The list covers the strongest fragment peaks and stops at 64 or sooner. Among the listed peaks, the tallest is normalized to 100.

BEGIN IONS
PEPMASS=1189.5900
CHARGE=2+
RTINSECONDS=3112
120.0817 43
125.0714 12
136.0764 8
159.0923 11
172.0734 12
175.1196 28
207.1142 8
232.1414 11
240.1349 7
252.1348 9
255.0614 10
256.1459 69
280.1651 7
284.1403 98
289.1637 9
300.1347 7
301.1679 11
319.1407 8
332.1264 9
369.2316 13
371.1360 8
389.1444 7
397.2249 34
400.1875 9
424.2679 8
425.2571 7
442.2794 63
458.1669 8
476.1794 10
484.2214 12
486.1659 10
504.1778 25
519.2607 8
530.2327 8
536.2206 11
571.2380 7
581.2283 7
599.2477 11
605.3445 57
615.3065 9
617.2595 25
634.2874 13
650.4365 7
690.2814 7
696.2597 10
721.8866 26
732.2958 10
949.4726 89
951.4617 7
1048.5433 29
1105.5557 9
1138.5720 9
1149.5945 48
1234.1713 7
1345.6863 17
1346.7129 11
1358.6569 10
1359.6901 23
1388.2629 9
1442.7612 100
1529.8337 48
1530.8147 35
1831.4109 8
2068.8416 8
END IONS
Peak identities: [(175.1196, "y1"), (232.1414, "y2"), (442.2794, "y4"), (605.3445, "y5"), (949.4726, "y9"), (1048.5433, "y10"), (1149.5945, "y11"), (1442.7612, "y14"), (721.8866, "y14 2+"), (634.2874, "b6"), (424.2679, "y4-H2O"), (425.2571, "y4-NH3"), (332.1264, "b3-H2O"), (389.1444, "b4-H2O"), (504.1778, "b5-NH3"), (617.2595, "b6-NH3"), (732.2958, "b7-NH3"), (172.0734, "internal GN"), (319.1407, "internal FGN"), (120.0817, "Imm-F"), (136.0764, "Imm-Y")]
Putative peptide: DSFGNLDVSPPVTVGGTEYPLGR with an M+1 precursor, probable
Modifications: none | Calculated monoisotopic mass: 2376.1598 Da | Source protein: Protein-arginine deiminase type-1 (PADI1, Q9ULC6) | Organism: Homo sapiens | Precursor neutral mass: 2377.165 Da (M+1 peak)

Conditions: The biological source of the sample is Homo sapiens. Fragmentation type: HCD.